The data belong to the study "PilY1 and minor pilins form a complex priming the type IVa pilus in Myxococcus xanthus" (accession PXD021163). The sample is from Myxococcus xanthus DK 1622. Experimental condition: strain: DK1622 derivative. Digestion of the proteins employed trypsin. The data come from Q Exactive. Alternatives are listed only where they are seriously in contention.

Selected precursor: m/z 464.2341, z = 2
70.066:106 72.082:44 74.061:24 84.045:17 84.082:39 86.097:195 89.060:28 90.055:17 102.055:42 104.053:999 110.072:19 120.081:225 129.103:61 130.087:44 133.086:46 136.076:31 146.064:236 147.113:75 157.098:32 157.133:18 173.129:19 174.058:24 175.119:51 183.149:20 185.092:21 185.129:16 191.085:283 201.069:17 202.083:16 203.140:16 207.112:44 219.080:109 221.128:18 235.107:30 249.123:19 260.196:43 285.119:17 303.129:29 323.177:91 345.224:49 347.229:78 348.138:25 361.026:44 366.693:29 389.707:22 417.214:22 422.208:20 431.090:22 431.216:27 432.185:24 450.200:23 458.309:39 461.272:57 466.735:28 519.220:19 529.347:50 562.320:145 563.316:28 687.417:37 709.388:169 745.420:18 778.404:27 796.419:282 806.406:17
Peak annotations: y_1 +K = 147.113 | y_2 +L = 260.196 | y_3 +S = 347.229 | y_4 +N = 461.272 | y_5 +T = 562.320 | y_6 +F = 709.388 | y_7 +S = 796.419 | b_2 +MS = 219.080 | y_1-H2O = 129.103 | y_1-NH3 = 130.087 | y_7-H2O = 778.404 | y_7-H2O++ = 389.707 | b_2-H2O = 201.069 | b_3-H2O = 348.138 | a_2 = 191.085 | internal-NS = 202.083 | internal-SF-CO = 207.112 | internal-FT-CO = 221.128 | internal-SF = 235.107 | internal-FT = 249.123 | internal-TNS-H2O = 285.119 | internal-TNS = 303.129 | internal-SFTN = 450.200 | immonium T = 74.061 | immonium K-NH3 = 84.082 | immonium L/I = 86.097 | immonium M = 104.053 | immonium F = 120.081
Putative peptide: MSFTNSLK
P(correct): 0.99
Formula: C40H66N10O13S
Calculated monoisotopic mass: 926.4532 Da
Precursor mass error: +0.5 ppm
Bond coverage: 7 of 7
Protein's organism: Myxococcus xanthus
Measured neutral mass: 926.454 Da
Order not shown by the fragments: none